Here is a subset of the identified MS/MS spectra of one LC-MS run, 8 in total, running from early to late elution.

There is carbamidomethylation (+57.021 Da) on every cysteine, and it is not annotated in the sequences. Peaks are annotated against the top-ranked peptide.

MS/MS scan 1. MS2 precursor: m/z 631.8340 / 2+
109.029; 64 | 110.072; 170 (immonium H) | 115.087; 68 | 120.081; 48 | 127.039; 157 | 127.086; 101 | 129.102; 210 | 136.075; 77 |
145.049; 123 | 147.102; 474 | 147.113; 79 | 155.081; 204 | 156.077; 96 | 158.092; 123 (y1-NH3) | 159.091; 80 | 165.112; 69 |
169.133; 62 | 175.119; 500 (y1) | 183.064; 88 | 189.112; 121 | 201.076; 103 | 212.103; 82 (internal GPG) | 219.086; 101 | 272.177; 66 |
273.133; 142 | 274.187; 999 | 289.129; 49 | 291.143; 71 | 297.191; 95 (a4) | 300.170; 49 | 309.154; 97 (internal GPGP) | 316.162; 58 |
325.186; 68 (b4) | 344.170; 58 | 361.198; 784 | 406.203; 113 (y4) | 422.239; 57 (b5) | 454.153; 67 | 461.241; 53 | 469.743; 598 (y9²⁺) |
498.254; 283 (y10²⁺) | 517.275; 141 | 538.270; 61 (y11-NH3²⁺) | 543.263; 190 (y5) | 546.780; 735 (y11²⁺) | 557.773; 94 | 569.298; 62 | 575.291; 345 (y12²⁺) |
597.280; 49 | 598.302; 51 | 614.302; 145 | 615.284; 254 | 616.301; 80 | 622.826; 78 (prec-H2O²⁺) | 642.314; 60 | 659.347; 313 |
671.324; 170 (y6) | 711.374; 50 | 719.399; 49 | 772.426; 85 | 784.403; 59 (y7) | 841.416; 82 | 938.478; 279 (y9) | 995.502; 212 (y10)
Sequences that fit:
- LGPGPGLQHSGSR, probability 99%
Modified residues: none
Precursor error: +0.6 ppm
Taxon: Chlamydomonas reinhardtii
Order taken from the database: S10-S12

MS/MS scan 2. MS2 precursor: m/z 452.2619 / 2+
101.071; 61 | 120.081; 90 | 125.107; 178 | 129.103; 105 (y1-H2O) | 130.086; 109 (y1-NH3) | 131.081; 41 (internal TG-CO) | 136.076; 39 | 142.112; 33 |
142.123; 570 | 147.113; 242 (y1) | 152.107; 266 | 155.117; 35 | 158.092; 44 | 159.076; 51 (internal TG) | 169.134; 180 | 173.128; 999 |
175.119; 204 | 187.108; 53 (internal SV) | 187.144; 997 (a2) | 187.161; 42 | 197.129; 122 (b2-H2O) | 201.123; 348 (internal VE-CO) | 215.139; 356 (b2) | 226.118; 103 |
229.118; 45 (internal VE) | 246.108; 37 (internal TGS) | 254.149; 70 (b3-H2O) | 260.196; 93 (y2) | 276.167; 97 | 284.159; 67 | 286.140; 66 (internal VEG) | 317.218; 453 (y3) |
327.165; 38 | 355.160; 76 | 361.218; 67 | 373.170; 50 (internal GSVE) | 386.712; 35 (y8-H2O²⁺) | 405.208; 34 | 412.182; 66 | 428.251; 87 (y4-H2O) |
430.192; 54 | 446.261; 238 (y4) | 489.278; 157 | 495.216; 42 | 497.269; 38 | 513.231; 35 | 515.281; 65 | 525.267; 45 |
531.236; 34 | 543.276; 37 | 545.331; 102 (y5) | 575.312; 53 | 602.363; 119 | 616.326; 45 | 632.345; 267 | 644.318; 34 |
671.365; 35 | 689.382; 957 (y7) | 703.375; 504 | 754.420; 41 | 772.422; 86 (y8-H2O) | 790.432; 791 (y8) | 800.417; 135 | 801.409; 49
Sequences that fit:
- LTGSVEGIK, probability 99%
Modified residues: none
Precursor error: +2.2 ppm
Taxon: Chlamydomonas reinhardtii
Order taken from the database: G3-S4

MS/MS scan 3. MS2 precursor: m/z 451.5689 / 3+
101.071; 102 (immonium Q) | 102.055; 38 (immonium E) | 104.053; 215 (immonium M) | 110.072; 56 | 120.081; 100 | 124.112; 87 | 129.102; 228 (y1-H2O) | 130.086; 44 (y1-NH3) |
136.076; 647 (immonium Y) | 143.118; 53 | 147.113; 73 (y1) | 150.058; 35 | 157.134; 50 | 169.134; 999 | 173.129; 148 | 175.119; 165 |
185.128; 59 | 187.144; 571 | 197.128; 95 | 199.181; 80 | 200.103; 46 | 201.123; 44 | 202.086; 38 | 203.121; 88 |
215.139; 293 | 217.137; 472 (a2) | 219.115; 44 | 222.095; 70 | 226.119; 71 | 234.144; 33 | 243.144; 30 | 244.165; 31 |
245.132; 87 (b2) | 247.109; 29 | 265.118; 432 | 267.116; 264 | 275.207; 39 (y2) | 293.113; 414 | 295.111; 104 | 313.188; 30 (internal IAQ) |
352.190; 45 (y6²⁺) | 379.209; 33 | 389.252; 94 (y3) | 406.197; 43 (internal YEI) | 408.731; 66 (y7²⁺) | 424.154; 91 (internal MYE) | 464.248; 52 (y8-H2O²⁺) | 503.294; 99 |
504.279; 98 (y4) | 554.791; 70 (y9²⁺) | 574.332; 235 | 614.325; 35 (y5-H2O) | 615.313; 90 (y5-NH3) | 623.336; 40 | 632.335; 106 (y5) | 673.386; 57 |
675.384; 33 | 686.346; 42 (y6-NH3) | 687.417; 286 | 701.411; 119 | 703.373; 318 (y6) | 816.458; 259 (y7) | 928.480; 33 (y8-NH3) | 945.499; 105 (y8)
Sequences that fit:
- LMYEIAQDNKK, probability 99%
Modified residues: none
Precursor error: +3.2 ppm
Taxon: Chlamydomonas reinhardtii
Order taken from the database: L1-M2

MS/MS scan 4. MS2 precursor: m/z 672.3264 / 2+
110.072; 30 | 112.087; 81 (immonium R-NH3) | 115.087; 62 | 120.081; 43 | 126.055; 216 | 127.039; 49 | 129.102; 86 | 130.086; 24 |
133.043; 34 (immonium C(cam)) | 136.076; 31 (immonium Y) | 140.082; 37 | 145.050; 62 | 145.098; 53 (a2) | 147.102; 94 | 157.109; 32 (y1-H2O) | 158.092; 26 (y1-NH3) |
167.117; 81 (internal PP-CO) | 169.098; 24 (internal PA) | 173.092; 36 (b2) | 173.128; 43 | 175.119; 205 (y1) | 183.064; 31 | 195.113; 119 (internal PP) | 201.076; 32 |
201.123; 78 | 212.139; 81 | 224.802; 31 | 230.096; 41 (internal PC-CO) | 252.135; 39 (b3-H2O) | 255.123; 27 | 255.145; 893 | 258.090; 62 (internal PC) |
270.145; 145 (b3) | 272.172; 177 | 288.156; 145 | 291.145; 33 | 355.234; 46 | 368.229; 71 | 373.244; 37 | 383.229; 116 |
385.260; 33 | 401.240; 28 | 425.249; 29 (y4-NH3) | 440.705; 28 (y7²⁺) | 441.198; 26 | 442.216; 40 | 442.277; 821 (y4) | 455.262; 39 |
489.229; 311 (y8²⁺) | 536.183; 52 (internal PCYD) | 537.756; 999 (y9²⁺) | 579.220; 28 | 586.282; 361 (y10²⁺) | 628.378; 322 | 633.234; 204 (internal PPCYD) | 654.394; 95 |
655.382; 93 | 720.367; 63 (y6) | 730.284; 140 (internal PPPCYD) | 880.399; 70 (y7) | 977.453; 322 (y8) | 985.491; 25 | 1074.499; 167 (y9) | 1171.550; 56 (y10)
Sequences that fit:
- ATPPPCYDPAVR, probability 99%
Modified residues: only the fixed ones
Precursor error: +3.2 ppm
Order taken from the database: A1-T2, Y7-D8, P9-V11

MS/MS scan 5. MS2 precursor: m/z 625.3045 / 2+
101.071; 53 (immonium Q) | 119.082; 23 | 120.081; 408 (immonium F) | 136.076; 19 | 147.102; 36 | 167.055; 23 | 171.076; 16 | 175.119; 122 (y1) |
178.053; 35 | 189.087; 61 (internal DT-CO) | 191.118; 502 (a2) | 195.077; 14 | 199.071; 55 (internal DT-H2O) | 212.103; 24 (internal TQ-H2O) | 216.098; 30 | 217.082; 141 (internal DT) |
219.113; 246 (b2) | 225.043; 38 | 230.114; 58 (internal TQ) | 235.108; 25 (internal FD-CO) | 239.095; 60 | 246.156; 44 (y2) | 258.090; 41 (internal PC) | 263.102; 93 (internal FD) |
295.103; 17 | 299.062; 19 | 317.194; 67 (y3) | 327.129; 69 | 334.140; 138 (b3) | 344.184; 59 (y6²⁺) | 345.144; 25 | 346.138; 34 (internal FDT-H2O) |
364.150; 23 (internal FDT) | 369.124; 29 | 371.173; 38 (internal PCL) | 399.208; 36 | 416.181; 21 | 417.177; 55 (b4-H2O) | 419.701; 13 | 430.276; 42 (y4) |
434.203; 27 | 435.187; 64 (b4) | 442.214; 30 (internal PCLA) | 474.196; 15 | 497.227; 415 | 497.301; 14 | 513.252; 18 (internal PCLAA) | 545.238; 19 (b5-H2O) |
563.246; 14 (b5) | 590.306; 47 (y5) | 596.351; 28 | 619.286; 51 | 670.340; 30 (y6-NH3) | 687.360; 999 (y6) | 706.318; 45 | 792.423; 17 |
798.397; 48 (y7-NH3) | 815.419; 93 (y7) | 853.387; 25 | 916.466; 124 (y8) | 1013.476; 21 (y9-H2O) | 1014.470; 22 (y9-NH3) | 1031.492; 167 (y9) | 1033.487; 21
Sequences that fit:
- AFDTQPCLAAR, probability 99%
Modified residues: only the fixed ones
Precursor error: +1.9 ppm
Taxon: Chlamydomonas reinhardtii
Order taken from the database: A1-F2

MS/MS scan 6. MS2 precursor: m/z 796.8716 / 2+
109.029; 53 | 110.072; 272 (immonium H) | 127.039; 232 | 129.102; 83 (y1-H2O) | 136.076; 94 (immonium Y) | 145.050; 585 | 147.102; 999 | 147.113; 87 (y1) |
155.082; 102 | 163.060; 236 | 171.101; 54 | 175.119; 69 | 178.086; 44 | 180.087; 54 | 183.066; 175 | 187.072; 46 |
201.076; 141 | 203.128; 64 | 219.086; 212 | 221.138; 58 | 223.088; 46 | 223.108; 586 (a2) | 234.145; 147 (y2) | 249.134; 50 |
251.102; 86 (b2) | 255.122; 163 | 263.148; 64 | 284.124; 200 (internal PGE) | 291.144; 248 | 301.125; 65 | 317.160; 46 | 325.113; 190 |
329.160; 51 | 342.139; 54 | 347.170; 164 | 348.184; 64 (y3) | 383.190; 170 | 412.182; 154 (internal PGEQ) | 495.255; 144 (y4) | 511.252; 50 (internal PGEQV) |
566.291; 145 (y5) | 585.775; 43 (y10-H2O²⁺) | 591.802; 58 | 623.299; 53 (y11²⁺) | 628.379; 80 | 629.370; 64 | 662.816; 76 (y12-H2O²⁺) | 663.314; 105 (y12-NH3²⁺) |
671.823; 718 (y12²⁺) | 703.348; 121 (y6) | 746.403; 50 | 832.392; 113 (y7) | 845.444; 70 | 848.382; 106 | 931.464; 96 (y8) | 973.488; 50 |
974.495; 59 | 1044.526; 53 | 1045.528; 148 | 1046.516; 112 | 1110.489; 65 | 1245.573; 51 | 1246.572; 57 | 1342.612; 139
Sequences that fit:
- SYPGEQVEHAFNSK, probability 99%
Modified residues: none
Precursor error: +1.2 ppm
Taxon: Chlamydomonas reinhardtii
Order taken from the database: S1-Y2, G4-Q6

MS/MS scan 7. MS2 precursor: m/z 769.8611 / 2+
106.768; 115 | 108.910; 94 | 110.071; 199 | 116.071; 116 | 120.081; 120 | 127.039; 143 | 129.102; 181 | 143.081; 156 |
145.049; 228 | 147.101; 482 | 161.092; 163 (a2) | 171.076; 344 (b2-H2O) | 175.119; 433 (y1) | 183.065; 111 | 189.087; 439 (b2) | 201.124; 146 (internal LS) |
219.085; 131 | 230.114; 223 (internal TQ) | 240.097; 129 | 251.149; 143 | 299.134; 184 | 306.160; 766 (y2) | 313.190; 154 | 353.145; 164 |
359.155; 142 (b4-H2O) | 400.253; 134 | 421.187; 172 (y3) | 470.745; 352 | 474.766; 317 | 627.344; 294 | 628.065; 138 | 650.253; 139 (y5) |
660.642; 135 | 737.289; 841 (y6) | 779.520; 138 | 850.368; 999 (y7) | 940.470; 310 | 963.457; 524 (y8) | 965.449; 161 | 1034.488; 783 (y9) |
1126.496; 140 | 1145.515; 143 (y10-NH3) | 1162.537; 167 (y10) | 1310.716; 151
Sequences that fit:
- STSTQALLSNDDMR, probability 99%
Modified residues: none
Precursor error: +2.2 ppm
Taxon: Chlamydomonas reinhardtii
Order taken from the database: S1-T2, S3-T4, N10-D11

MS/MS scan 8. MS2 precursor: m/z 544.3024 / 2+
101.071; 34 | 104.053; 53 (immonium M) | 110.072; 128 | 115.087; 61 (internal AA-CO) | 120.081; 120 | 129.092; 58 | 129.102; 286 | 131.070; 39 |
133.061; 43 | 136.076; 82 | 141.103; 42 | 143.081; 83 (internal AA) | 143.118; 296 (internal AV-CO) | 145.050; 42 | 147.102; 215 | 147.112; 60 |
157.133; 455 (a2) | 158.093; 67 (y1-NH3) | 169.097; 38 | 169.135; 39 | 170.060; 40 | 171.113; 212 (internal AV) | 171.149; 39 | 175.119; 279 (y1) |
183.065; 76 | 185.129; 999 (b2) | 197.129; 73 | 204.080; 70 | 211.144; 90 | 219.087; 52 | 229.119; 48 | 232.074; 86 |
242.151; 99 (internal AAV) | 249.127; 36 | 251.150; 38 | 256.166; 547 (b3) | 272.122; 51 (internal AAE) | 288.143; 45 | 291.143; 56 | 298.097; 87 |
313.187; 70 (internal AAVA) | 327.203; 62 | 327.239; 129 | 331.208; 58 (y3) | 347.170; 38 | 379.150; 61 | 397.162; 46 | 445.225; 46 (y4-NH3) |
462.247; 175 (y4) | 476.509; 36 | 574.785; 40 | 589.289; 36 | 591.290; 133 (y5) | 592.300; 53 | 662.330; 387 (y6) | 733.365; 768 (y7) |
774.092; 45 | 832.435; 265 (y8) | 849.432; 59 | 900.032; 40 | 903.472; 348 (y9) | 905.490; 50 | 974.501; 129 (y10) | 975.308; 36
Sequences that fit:
- LAAVAAEMGVR, probability 99%
Modified residues: none
Precursor error: +4.3 ppm
Taxon: Chlamydomonas reinhardtii
Order taken from the database: G9-V10

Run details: The sample material stems from Chlamydomonas reinhardtii. The study asks how different transition zone proteins control the protein composition of cilia in Chlamydomonas reinhardtii. Cilia were isolated from wild type and three transition zone mutants (tctn1, cep290, nphp4) and profiled by label-free proteomics. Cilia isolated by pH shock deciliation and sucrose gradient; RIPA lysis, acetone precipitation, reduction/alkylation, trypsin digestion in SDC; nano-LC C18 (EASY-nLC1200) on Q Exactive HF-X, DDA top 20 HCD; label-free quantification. Recorded for this sample: strain: 21gr (CC-1690, mt+); genotype: wild type; material: cilia. Protease: trypsin. Ions fragmented via HCD.